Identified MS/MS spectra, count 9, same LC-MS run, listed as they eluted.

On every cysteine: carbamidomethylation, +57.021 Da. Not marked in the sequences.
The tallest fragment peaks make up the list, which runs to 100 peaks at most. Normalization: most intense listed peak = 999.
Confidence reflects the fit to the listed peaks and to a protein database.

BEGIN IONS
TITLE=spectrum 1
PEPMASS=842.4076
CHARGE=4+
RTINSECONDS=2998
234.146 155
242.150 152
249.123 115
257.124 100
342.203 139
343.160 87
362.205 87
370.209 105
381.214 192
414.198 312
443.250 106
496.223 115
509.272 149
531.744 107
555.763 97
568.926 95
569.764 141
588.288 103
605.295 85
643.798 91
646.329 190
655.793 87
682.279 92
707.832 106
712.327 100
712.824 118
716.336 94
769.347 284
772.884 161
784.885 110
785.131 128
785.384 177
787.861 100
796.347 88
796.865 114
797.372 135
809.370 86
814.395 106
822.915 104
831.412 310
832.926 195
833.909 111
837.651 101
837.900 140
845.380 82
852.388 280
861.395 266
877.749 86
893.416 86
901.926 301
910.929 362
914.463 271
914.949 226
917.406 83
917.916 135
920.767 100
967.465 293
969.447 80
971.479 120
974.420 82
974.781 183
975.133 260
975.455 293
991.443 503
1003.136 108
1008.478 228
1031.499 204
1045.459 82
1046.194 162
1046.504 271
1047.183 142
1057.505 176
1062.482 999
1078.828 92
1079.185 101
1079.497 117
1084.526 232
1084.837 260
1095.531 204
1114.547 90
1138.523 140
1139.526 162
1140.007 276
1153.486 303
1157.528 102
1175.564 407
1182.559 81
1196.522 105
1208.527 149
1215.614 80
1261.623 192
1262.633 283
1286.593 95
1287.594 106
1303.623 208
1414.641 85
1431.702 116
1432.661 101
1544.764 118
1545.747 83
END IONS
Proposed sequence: IDLTYEHEHLGDNPSVLQQIACGQHQFSK as its M+2 isotope (confidence 0.99)
Mods: only the fixed ones; Formula: C146H222N42O48S; Intensity explained: 59%; Bonds covered: 19 of 28; Organism: Psylliodes chrysocephalus
Marked peaks:
mz,ion
1062.482,y9+
991.443,y8+
1175.564,y10+
910.929,b16++
831.412,y7+
901.926,b16-H2O++
967.465,b17++
769.347,b13++
852.388,b15-H2O++
914.463,y16++
861.395,b15++
1084.526,y28+++
1008.478,y26+++
1303.623,y11+
1031.499,b18++
1095.531,b19++
381.214,y3+
646.329,y5+
974.781,y25+++
1057.505,y19++
1139.526,b9+ 13C
772.884,y13++
234.146,y2+
242.150,internal-LQ
509.272,y4+
569.764,b9++
837.900,p-NH3++++ 13C
1138.523,b9+
342.203,b3+
971.479,y17++
712.824,b12++ 13C
1544.764,y13+
1431.702,y12+
496.223,y8++
531.744,y9++
443.250,b4+
814.395,y7-NH3+
1287.594,b23-NH3++
707.832,y12-NH3++
370.209,internal-LQQ
588.288,y10++
837.651,p-NH3++++
257.124,internal-QQ
712.327,b12++
1286.593,y11-NH3+
716.336,y12++
643.798,y11-NH3++
809.370,b14-NH3++
1414.641,y12-NH3+
974.420,y8-NH3+
1045.459,y9-NH3+

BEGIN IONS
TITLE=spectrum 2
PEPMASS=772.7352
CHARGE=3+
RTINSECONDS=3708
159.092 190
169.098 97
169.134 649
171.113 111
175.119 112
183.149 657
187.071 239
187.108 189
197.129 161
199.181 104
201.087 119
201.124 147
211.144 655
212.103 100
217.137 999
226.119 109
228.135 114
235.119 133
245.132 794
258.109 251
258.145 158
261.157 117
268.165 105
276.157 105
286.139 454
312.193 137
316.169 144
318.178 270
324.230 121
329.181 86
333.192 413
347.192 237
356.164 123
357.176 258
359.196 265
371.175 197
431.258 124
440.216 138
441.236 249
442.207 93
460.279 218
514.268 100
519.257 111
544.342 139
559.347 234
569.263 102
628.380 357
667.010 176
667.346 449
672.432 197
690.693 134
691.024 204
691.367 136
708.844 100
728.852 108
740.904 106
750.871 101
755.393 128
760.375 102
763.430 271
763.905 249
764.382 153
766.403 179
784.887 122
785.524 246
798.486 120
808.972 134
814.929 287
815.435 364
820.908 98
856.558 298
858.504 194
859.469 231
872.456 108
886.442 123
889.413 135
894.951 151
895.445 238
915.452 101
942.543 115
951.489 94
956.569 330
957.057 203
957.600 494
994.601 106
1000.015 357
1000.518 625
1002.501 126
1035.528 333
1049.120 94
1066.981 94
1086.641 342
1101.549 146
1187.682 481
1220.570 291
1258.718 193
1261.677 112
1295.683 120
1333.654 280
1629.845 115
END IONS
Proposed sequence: IMAPICPHVAEHVWELIGNK as its M+2 isotope (confidence 0.99)
Mods: only the fixed ones; Formula: C105H164N28O27S2; Intensity explained: 32%; Bonds covered: 12 of 19; Organism: Psylliodes chrysocephalus
Marked peaks:
mz,ion
217.137,a2+
245.132,b2+
1000.518,y17++ 13C
667.346,y17+++ 13C
815.435,y14++ 13C
1000.015,y17++
1035.528,y18++
814.929,y14++
318.178,y3+
895.445,y15++ 13C
859.469,y7+
691.024,y18+++ 13C
371.175,internal-PIC
159.092,imm(W)
766.403,y13++
667.010,y17+++
894.951,y15++
316.169,b3+
544.342,y5+
690.693,y18+++
431.258,y4+
886.442,y15-NH3++
1295.683,y11+
261.157,y2+
951.489,y16++

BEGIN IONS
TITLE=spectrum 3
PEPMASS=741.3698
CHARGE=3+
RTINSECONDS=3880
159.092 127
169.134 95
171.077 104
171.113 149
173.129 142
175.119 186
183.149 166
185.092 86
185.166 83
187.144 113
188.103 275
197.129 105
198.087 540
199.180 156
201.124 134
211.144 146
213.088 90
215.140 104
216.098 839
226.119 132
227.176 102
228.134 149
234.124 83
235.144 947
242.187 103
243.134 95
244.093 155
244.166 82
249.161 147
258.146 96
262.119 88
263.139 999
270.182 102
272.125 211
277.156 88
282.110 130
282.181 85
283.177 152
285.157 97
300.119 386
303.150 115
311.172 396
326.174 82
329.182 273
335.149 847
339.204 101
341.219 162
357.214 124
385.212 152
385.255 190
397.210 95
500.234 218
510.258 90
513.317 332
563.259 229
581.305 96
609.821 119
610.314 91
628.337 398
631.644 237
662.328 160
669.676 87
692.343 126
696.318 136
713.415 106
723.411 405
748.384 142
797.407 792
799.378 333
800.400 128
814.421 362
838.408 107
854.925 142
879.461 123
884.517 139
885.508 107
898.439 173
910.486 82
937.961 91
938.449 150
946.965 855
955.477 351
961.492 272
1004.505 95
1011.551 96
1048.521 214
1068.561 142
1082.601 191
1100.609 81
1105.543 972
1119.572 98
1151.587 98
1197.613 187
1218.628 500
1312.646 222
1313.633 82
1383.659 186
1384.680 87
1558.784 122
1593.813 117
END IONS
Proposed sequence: NTLPSDPLADELGVHVLDCR as its M+1 isotope (confidence 0.99)
Mods: only the fixed ones; Formula: C94H153N27O33S; Intensity explained: 41%; Bonds covered: 15 of 19; Organism: Psylliodes chrysocephalus
Marked peaks:
mz,ion
946.965,y17++
335.149,y2+
216.098,b2+
797.407,y14++
198.087,b2-H2O+
311.172,b3-H2O+
300.119,internal-PSD
955.477,y8+
799.378,y6+
188.103,a2+
329.182,b3+
631.644,y17+++
563.259,y4+
1312.646,y11+
1197.613,y10+
175.119,y1+
1383.659,y12+
898.439,y7+
662.328,y5+
938.449,y8-NH3+
1068.561,y9+
854.925,y15++
282.110,internal-PSD-H2O
692.343,y12++
1593.813,y14+
270.182,internal-LGV
397.210,internal-DPLA
937.961,y17-H2O++
510.258,internal-PSDPL
282.181,internal-PLA
326.174,internal-DPL

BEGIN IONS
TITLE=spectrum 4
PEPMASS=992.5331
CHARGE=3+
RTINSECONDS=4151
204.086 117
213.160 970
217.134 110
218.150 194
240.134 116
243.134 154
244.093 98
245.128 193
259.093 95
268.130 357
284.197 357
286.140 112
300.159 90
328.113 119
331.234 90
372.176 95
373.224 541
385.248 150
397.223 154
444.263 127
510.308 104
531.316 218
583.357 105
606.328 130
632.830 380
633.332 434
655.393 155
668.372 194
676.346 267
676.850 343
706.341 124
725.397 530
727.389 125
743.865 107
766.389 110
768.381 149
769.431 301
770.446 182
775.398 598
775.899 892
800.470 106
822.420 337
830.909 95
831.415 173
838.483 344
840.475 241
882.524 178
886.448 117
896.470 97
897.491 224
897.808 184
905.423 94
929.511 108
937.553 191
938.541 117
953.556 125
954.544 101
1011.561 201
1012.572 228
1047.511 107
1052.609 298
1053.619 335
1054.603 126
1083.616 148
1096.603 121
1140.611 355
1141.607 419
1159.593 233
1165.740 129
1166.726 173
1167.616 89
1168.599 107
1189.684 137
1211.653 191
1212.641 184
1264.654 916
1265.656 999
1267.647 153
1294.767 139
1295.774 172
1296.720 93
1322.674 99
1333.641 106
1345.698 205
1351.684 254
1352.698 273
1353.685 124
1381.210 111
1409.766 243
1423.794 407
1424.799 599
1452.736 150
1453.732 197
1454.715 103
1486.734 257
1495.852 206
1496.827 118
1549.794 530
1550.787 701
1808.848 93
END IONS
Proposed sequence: VLAPFKPLWIEEPTSPDDVLGHAEIAK as its M+3 isotope (confidence 0.99)
Mods: none; Formula: C139H214N32O40; Intensity explained: 59%; Bonds covered: 16 of 26; Organism: Psylliodes chrysocephalus
Marked peaks:
mz,ion
1265.656,y12+ 13C
213.160,b2+
1264.654,y12+
775.899,y15++ 13C
1550.787,y15+ 13C
1424.799,b12+ 13C
775.398,y15++
373.224,internal-PFK
1549.794,y15+
725.397,y7+
633.332,y12++ 13C
1423.794,b12+
632.830,y12++
284.197,b3+
268.130,internal-PTS-H2O
838.483,y8+
676.850,y13++ 13C
1352.698,y13+ 13C
676.346,y13++
1351.684,y13+
531.316,y5+
1453.732,y14+ 13C
218.150,y2+
668.372,y6+
937.553,y9+
1212.641,b22-H2O++
831.415,y16-NH3++
1295.774,b11+ 13C
397.223,internal-PLW
1452.736,y14+
1294.767,b11+
444.263,internal-APFK
328.113,internal-PDD
286.140,internal-PTS
766.389,y15-H2O++
583.357,b10++
510.308,b5-H2O+
372.176,internal-IEE
830.909,y16-H2O++
331.234,y3+
1167.616,y11+

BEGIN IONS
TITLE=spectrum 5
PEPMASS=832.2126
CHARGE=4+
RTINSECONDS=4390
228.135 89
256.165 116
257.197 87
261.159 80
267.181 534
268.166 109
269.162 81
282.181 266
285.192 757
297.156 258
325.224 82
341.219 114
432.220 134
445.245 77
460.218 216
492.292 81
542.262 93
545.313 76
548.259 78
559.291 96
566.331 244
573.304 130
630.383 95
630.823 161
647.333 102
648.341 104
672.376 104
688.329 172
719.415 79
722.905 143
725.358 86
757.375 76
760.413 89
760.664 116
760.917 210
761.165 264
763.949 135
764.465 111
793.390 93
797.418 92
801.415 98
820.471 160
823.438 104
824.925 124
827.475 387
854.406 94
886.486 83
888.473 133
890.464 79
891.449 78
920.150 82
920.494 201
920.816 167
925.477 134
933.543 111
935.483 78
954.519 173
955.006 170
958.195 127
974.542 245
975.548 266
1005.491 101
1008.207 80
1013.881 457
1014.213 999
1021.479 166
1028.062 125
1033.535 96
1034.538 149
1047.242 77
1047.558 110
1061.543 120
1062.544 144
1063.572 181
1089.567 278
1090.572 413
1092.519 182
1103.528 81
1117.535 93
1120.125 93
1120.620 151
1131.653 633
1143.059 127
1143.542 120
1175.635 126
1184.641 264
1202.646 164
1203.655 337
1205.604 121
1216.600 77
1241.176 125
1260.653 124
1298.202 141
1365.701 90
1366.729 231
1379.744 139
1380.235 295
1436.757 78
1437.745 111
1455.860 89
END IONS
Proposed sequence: GKVPAIYNIELAFHEDAPVKPTITNLLFGR as its M+2 isotope (confidence 0.90); alternatively GKVPAIYN[Deamidated]IELAFHEDAPVKPTITNLLFGR as its M+1 isotope (confidence 0.05)
Either deamidation, or the instrument picked a heavier isotope.
Mods: none; Formula: C155H243N39O42; Intensity explained: 47%; Bonds covered: 17 of 29; Organism: Psylliodes chrysocephalus
Marked peaks, taking the likeliest candidate:
mz,ion
1014.213,y27+++ 13C
285.192,b3+
1131.653,y10+
267.181,b3-H2O+
1013.881,y27+++
1380.235,y24++ 13C
282.181,internal-PAI
761.165,y27++++ 13C2
1184.641,y21++
566.331,y10++
760.917,y27++++ 13C
1063.572,y19++
954.519,y17++
820.471,y7+
1120.620,y20++ 13C
1298.202,y23++
1379.744,y24++
763.949,y14++
1175.635,y21-H2O++
1028.062,y18++
1241.176,y22++
760.664,y27++++
341.219,internal-NLL
933.543,y8+
268.166,b3-NH3+
559.291,internal-PAIYN
630.383,y11++
1120.125,y20++
1455.860,y13+
257.197,a3+
325.224,internal-KVP
920.150,y24+++
492.292,y4+
890.464,b16-H2O++
719.415,y6+
445.245,internal-PAIY

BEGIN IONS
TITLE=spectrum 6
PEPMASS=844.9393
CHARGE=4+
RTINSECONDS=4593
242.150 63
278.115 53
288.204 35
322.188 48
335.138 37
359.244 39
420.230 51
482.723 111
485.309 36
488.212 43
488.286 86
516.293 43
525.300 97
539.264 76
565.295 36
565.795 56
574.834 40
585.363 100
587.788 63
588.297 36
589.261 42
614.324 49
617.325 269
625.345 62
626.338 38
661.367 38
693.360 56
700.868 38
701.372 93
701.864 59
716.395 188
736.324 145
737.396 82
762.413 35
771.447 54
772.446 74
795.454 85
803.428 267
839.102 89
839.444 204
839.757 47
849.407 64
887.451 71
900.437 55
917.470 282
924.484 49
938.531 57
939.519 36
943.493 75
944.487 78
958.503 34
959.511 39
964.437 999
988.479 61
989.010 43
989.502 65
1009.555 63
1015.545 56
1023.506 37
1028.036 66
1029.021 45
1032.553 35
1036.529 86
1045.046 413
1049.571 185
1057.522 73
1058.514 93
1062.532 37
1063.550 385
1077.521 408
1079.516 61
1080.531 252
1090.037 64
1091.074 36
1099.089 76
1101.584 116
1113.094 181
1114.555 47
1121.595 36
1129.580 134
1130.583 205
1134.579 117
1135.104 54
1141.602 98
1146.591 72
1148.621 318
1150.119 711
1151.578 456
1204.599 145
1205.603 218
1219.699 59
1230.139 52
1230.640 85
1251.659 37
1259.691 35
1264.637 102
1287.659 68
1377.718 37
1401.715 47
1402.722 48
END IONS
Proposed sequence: SREDTFLDIPLPVRPFGNAVAYNSVEEALR as its M+1 isotope (confidence 0.99)
Mods: none; Formula: C151H235N41O47; Intensity explained: 60%; Bonds covered: 19 of 29; Organism: Psylliodes chrysocephalus
Marked peaks:
mz,ion
964.437,b8+
1150.119,y21++
1151.578,y10+
1045.046,y19++
1077.521,b9+
1063.550,b19++
1148.621,b21++
917.470,y8+
617.325,y5+
803.428,y7+
1080.531,y9+
716.395,y6+
1113.094,b20++
736.324,b6+
1101.584,y20++
482.723,b8++
1141.602,y21-NH3++
488.286,y4+
1036.529,y19-NH3++
1230.640,b22++ 13C
539.264,b9++
887.451,b24+++
1287.659,b11+
1028.036,b18++
849.407,b7+
242.150,internal-AVA
587.788,b10++
900.437,y8-NH3+
278.115,internal-YN
1230.139,b22++
488.212,b4+
589.261,b5+
359.244,y3+
1062.532,y9-H2O+
288.204,y2+

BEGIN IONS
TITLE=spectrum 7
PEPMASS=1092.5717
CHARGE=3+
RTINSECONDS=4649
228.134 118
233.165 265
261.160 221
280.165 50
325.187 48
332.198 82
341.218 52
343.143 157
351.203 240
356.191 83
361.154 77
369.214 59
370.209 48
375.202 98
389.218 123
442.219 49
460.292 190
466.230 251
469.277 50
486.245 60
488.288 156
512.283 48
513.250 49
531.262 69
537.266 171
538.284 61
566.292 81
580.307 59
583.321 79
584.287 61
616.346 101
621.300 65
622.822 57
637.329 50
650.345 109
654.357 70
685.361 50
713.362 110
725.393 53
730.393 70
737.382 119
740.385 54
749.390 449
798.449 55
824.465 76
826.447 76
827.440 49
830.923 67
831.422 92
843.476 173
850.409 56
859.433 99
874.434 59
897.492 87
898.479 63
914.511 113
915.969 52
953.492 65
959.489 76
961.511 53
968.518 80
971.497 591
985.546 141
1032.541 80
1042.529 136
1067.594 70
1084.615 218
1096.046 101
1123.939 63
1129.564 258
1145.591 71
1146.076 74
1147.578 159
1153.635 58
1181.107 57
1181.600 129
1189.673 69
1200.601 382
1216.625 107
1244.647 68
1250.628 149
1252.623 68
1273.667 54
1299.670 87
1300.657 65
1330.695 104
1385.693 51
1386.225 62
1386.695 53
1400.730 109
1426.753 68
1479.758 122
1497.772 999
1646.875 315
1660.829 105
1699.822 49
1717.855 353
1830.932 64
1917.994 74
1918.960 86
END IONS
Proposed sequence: FLAGVQNLAAVCLSIGYPTVASAPHSIAN[Deamidated]GFK as its M+1 isotope (confidence 0.90)
Mods: deamidation on N29; Formula: C149H232N38O43S; Intensity explained: 74%; Bonds covered: 28 of 31; Organism: Psylliodes chrysocephalus
Marked peaks:
mz,ion
1497.772,y15+
971.497,y9+
749.390,y15++
1200.601,y12+
1717.855,y17+
233.165,a2+
1129.564,y11+
466.230,y4+
351.203,y3+
261.160,b2+
1084.615,b11+
460.292,a5+
843.476,b8+
537.266,y5+
343.143,internal-CLS-H2O
488.288,b5+
985.546,b10+
1042.529,y10+
1181.600,y23++ 13C
389.218,b4+
1479.758,y15-H2O+
737.382,y7+
228.134,internal-VQ
914.511,b9+
713.362,b7-NH3+
1400.730,y14+
650.345,y6+
1216.625,y24++
1660.829,y16+
1096.046,y21++
616.346,b6+
859.433,y17++
831.422,y16++ 13C
1299.670,y13+
897.492,b9-NH3+
356.191,internal-QNL
332.198,b3+
968.518,b10-NH3+
361.154,internal-CLS
959.489,y19++
826.447,b8-NH3+
1145.591,y22++
730.393,b7+
1067.594,b11-NH3+
1426.753,b14-H2O+
1244.647,b12+
830.923,y16++
621.300,internal-PHSIAN[Deamidated]
953.492,y9-H2O+
1830.932,y18+
874.434,y8+
369.214,internal-PTVA
1181.107,y23++
740.385,y15-H2O++
915.969,y18++
341.218,internal-LAGV
1385.693,y27-NH3++
370.209,internal-NLAA

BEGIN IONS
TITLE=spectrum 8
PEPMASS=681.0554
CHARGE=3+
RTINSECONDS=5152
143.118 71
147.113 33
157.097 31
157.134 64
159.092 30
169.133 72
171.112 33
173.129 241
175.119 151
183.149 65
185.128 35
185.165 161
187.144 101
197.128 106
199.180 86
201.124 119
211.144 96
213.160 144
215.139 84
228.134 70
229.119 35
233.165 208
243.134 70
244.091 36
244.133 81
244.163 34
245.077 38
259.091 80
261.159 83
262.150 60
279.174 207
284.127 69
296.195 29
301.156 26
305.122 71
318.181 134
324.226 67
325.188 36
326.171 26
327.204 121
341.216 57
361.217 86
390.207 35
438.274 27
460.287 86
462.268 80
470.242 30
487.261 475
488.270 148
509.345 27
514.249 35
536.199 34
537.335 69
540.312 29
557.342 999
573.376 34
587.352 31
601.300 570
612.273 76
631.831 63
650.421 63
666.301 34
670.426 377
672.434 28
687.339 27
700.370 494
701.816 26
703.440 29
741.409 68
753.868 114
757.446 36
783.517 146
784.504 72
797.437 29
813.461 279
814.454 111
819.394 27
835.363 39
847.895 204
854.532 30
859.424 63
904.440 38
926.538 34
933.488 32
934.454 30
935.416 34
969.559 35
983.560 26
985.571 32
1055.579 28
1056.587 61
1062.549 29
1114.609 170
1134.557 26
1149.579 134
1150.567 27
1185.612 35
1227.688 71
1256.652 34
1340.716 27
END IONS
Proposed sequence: FLGLGIVGVEELLVNPSQR as its M+1 isotope (confidence 0.98)
Mods: none; Formula: C93H154N24O27; Intensity explained: 34%; Bonds covered: 11 of 18; Organism: Psylliodes chrysocephalus
Marked peaks:
mz,ion
601.300,y5+
700.370,y6+
487.261,y4+
813.461,y7+
233.165,a2+
1114.609,b11+
175.119,y1+
318.181,b3+
327.204,internal-LVN
261.159,b2+
244.133,y4++
1227.688,b12+
228.134,internal-GLG
1056.587,y9+ 13C
341.216,internal-LGLG
390.207,y3+
926.538,y8+
985.571,b10+
1055.579,y9+
1340.716,y12+
301.156,y5++

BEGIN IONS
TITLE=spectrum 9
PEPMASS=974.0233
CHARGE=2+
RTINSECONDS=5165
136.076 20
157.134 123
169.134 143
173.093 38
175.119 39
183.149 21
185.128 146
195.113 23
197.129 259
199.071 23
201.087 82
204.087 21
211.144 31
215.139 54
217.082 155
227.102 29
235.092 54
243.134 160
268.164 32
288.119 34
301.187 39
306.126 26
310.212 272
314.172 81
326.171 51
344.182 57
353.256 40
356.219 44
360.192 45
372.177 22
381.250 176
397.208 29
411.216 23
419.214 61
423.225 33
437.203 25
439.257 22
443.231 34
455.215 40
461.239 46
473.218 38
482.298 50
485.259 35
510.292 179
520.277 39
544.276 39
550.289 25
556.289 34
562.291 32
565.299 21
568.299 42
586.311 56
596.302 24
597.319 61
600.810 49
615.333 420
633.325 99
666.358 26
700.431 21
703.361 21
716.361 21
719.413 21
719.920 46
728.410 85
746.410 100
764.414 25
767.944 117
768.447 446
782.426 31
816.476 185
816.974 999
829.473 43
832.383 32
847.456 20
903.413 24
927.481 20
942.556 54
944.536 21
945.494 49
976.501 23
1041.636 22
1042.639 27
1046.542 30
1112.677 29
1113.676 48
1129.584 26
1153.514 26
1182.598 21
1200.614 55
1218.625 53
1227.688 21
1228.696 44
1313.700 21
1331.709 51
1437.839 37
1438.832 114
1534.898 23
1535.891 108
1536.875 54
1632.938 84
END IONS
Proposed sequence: IELETPVYTTAIPVLAES as its M+1 isotope (confidence 0.99)
Mods: none; Formula: C89H144N18O30; Intensity explained: 38%; Bonds covered: 12 of 17; Organism: Psylliodes chrysocephalus
Marked peaks:
mz,ion
615.333,y6+
310.212,internal-IPV
510.292,internal-PVLAE
381.250,internal-AIPV
243.134,b2+
217.082,y2-H2O+
633.325,internal-PVYTTA
728.410,y7+
314.172,internal-LAE
597.319,y6-H2O+
419.214,y4+
344.182,internal-LET
586.311,b5+
1200.614,b11-H2O+
235.092,y2+
215.139,a2+
1218.625,b11+
326.171,internal-LET-H2O
1331.709,b12+
945.494,b8+
461.239,internal-TPVY
360.192,internal-PVY
356.219,b3+
568.299,b5-H2O+
485.259,b4+
288.119,y3-H2O+
782.426,b7+
1046.542,b9+
1129.584,b10-H2O+
306.126,y3+
764.414,b7-H2O+
437.203,internal-YTTA
372.177,internal-ELE
1313.700,b12-H2O+
927.481,b8-H2O+
136.076,imm(Y)

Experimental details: Organism(s): Psylliodes chrysocephalus. Recorded for this sample: material: whole body, adult females (pool of 4). The peptides result from digestion with trypsin. Spectra were acquired by HCD fragmentation; the instrument was Q Exactive.